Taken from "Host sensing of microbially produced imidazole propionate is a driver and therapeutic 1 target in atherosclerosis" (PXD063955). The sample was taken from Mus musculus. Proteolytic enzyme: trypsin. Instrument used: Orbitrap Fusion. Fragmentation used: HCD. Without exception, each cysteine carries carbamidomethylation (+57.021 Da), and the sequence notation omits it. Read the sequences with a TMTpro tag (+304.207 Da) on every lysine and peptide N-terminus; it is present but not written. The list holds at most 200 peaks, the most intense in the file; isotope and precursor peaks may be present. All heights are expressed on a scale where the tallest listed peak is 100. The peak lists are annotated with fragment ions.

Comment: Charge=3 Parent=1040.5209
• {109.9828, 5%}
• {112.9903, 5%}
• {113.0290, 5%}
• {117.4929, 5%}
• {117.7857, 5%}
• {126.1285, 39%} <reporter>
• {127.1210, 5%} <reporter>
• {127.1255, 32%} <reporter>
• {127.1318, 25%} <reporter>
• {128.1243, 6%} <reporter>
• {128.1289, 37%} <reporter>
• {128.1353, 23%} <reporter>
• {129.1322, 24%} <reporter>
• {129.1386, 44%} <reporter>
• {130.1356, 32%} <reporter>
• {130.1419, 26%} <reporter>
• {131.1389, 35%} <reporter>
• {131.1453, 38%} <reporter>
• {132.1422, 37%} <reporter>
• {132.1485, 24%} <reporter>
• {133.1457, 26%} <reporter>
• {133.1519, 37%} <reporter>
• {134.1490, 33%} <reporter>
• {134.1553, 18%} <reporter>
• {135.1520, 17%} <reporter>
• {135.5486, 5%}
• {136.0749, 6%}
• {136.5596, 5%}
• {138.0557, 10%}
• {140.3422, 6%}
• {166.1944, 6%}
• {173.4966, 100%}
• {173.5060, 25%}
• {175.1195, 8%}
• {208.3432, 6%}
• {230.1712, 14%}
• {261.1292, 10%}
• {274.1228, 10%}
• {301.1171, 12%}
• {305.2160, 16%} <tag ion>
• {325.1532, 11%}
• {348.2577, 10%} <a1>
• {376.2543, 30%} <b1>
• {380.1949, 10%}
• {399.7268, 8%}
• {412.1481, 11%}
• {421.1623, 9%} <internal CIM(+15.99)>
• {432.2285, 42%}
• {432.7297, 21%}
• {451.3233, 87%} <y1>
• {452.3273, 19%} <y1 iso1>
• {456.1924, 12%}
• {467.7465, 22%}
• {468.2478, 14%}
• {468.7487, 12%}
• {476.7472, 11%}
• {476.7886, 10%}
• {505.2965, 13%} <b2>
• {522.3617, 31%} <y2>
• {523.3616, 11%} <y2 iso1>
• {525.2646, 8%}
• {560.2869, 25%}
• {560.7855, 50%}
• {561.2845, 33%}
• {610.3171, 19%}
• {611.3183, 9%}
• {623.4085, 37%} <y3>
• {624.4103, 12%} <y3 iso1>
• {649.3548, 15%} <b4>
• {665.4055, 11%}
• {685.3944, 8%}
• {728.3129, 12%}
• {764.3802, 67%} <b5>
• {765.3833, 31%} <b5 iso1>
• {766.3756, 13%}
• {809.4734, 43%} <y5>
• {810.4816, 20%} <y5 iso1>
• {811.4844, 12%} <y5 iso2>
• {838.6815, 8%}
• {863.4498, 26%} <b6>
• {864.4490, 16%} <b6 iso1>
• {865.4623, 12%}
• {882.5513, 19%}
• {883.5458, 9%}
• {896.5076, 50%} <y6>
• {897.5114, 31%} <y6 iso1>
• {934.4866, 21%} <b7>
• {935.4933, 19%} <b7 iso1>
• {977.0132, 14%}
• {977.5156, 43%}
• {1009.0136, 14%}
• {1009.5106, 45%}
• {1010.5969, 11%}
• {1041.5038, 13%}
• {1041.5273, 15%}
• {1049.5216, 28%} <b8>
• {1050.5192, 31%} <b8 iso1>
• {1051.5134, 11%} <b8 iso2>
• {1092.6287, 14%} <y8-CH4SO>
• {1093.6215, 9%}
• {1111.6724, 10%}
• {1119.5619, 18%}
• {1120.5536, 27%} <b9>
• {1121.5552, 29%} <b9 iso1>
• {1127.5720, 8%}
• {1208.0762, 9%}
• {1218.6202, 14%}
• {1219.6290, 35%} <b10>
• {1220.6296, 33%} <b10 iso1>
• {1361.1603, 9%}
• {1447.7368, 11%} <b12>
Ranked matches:
1. AEGSDVAN(+0.98)AVLDGADCIM(+15.99)LSGETAK, probability 0.99
Mods: deamidation on N8 and oxidation on M18
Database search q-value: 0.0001
Species: Mus musculus